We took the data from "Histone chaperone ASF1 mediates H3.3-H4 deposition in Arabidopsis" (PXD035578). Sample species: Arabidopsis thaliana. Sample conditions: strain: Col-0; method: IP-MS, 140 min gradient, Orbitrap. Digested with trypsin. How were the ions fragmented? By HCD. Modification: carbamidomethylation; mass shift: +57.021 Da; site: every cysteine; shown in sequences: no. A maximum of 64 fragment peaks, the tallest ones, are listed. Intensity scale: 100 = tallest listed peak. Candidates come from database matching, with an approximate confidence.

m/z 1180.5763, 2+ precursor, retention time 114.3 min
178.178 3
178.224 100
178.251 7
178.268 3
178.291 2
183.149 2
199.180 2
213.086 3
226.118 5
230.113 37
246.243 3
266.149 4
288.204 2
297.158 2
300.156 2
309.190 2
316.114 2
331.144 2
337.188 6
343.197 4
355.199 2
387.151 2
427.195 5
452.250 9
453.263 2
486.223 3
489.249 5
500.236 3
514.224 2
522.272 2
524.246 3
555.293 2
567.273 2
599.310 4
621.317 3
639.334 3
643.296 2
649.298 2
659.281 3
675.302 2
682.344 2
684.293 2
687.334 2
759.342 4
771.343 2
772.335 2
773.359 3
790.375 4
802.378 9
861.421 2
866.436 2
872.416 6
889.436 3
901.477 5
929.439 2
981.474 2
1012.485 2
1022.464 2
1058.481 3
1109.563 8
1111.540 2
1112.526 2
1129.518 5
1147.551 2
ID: LADEAVCIGEAPSNQSYLVIPN
Est. probability: 0.90
Other contenders: -
Precursor mass error: +0.6 ppm | Explained intensity: 24% | Bond coverage: 8 of 21 | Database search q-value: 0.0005 | Peptide ends: one end was not made by the enzyme | Order not shown by the fragments: L1-D3, E4-A5, V6-I8, P12-V19, P21-N22
Ion assignments:
y2+: 230.11
y3+: 343.20
b3+: 300.16
b5+: 500.24
b8+: 872.42
b9+: 929.44
b10+: 1058.48
b11+: 1129.52
y2-NH3+: 213.09
int ADE: 316.11
int AVC: 331.14
int ADEA: 387.15
int PSNQ: 427.20
int PSNQS: 514.22